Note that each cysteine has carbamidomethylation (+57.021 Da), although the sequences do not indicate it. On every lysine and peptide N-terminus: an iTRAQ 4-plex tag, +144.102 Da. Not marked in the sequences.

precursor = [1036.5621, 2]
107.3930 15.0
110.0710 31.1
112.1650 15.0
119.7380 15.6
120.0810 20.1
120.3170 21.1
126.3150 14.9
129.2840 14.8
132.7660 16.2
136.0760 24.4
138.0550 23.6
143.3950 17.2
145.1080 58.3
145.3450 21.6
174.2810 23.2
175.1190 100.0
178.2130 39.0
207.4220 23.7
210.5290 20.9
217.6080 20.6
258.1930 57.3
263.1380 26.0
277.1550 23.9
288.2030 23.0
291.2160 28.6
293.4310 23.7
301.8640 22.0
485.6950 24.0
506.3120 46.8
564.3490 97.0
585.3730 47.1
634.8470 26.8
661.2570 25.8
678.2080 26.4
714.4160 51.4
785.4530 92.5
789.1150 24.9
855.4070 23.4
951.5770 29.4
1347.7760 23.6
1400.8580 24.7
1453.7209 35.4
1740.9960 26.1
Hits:
1. LTFLEEEDKDLYIR	confident, 99%
Modifications: only the fixed ones
Mass error: +0.7 ppm
Intensity explained: 36%
Backbone bonds with an ion: 7 of 13
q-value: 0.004
Measured neutral mass: 2071.110 Da
Residues whose order the peaks leave open: T2-F3, E5-D8, K9-D10, L11-Y12
Peak assignments:
120.0810  imm(F)
136.0760  imm(Y)
145.1080  tag ion
175.1190  y1
258.1930  b1
288.2030  y2
506.3120  b3
564.3490  y4
951.5770  y6
1453.7209  y10

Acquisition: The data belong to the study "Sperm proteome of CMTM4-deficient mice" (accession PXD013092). Material from Mus musculus was analysed. Sample details: material: sperm; itraq mix: Cmtm4 knockout and wild type. Digestion: trypsin. MS used: Q Exactive.